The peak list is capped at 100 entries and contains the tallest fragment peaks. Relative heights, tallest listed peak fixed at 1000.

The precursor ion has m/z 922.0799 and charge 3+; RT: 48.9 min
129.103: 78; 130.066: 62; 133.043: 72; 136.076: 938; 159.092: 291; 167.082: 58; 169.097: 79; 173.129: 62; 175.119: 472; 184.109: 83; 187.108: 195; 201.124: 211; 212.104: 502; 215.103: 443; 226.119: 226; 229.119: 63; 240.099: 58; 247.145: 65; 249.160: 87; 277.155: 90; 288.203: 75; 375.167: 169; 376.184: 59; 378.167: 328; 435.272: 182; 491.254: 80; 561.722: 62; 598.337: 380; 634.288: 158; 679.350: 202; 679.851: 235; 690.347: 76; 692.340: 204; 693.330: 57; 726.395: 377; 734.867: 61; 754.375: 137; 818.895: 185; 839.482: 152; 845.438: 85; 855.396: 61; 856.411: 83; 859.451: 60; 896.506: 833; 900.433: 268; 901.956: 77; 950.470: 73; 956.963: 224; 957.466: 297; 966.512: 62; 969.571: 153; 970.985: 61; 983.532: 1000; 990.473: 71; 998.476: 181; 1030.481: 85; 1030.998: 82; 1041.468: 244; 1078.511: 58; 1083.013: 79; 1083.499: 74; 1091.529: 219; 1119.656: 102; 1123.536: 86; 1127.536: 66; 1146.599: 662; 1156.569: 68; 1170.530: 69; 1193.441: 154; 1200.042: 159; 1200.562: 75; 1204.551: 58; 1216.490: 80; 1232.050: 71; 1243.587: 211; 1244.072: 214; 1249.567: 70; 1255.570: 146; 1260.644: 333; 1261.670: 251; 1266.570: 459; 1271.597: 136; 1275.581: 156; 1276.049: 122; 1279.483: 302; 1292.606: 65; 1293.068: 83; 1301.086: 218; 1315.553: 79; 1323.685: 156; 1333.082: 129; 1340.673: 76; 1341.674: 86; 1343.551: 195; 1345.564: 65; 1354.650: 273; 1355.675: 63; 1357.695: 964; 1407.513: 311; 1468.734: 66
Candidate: VDSGC(cam)WM(ox)LYEQPNYSGLQYFLR with a sodium ion in place of a proton (+21.982 Da) (unlocalised)
Match probability: 0.85
Protein's organism: Homo sapiens
Annotation:
mz,ion
175.119,y1
288.203,y2
435.272,y3
598.337,y4
726.395,y5
839.482,y6
896.506,y7
983.532,y8
1146.599,y9
1260.644,y10
1357.695,y11
679.350,y11 2+
818.895,y13 2+
900.433,y14 2+
956.963,y15 2+
1030.481,y16 2+
1123.536,y17 2+
1232.050,y19 2+
1275.581,y20 2+
1333.082,y21 2+
215.103,b2
1279.483,b10
966.512,y8-NH3
1340.673,y11-NH3
1468.734,y12-NH3
734.867,y12-NH3 2+
1091.529,y17-CH4SO 2+
1266.570,y20-H2O 2+
1301.086,y21-CH4SO 2+
187.108,a2
184.109,int PN-CO
212.104,int PN
226.119,int QP
249.160,int LY-CO
277.155,int LY
375.167,int PNY
133.043,Imm-C(cam)
136.076,Imm-Y
159.092,Imm-W
679.851,y11 2+ isotope
957.466,y15 2+ isotope
1341.674,y11-NH3 isotope

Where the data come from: Sample origin: Homo sapiens. Sample details: material: lens fiber cells; extract: urea-insoluble fraction. The digestion used trypsin. Instrument and fragmentation method: Q Exactive, HCD.